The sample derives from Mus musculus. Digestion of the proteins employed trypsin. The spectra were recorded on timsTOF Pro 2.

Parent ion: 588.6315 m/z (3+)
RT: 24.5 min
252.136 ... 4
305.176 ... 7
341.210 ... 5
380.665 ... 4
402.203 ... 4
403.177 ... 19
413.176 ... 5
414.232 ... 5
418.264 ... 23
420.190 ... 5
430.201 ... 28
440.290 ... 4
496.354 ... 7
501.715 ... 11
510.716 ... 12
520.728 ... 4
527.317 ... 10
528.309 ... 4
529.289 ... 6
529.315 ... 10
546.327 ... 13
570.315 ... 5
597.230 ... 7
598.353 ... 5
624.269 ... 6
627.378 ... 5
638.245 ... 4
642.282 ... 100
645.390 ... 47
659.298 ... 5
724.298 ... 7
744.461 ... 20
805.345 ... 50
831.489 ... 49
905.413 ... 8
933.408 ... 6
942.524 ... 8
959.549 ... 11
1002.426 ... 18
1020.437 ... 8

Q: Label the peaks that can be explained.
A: 403.177 = b7 2+, 413.176 = b4-NH3, 414.232 = QSVV internal, 418.264 = y4, 430.201 = b4, 501.715 = b9-H2O 2+, 510.716 = b9 2+, 528.309 = y5-H2O, 529.289 = y5-NH3, 546.327 = y5, 624.269 = b6-H2O, 627.378 = y6-H2O, 642.282 = b6, 645.390 = y6, 744.461 = y7, 805.345 = b7, 831.489 = y8, 905.413 = a8, 933.408 = b8, 942.524 = y9-NH3, 959.549 = y9, 1002.426 = b9-H2O, 1020.437 = b9

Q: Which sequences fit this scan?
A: SRGEPDYQSVVQLASK [99%]

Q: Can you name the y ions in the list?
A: y4, y5, y6, y7, y8 and y9.

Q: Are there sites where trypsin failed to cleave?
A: The chain stayed uncut after R2, which makes 1.

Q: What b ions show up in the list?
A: b4, b6, b7, b8 and b9.